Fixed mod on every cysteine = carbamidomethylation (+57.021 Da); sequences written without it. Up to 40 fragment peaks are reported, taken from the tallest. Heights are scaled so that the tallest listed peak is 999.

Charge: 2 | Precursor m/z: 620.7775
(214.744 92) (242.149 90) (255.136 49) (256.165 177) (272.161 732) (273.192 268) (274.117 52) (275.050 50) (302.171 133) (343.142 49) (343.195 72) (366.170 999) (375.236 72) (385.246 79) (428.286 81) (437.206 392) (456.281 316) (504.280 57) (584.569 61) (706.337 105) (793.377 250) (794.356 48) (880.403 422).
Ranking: {"SSWSSSDEK[+72.0211]R": "fair, 75%"}
Neutral mass: 1239.540 Da
Peaks accounted for: 343.142 [b3-H2O], 375.236 [y2], 504.280 [y3], 706.337 [y5], 793.377 [y6], 880.403 [y7]

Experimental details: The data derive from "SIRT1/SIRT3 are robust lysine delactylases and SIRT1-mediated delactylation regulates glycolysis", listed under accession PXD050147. The specimen is from Homo sapiens. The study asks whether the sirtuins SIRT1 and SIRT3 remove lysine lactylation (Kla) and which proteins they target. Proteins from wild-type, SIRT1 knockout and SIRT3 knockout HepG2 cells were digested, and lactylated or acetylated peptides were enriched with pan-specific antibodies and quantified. The sample: strain: HepG2; material: cells; health: hepatoblastoma; genotype: SIRT1 knockout; extract: lysine lactylation peptide enrichment (pan anti-Kla). The proteins had been digested by trypsin. MS/MS on Q Exactive HF, fragmentation by HCD.